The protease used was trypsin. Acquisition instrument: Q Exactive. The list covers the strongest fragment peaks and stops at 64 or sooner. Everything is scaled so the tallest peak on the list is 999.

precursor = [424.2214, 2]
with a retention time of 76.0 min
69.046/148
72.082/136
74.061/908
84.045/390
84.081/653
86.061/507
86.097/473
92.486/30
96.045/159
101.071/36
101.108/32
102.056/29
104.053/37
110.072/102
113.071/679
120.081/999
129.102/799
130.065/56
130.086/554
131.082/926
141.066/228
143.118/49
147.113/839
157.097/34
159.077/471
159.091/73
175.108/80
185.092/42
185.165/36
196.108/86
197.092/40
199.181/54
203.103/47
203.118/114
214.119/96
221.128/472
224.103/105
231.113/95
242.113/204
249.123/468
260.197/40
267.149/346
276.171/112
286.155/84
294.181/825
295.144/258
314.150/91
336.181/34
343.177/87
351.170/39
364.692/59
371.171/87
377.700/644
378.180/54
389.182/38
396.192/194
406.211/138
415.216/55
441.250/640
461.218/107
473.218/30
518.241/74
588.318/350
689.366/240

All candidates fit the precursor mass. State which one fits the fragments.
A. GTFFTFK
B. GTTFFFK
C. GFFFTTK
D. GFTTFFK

B, GTTFFFK. Matched b and y fragment ions: 4 for A, 6 for B, 1 for C and 3 for D.

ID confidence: firm, 99%
Fragment ions: 74.061 (imm T), 84.081 (imm K-NH3), 101.108 (imm K), 120.081 (imm F), 129.102 (y(1)-H2O+), 130.086 (y(1)-NH3+), 131.082 (a(2)+), 141.066 (b(2)-H2O+), 147.113 (y(1)+), 159.077 (b(2)+), 175.108 (internal TT-CO), 185.092 (internal TT-H2O), 203.103 (internal TT), 221.128 (internal TF-CO), 231.113 (internal TF-H2O), 242.113 (b(3)-H2O+), 249.123 (internal TF), 267.149 (internal FF-CO), 276.171 (y(2)-H2O+), 294.181 (y(2)+), 295.144 (internal FF), 336.181 (y(5)-H2O++), 378.180 (internal TFF-H2O), 389.182 (b(4)-H2O+), 396.192 (internal TFF), 415.216 (prec-H2O++), 441.250 (y(3)+), 588.318 (y(4)+), 689.366 (y(5)+)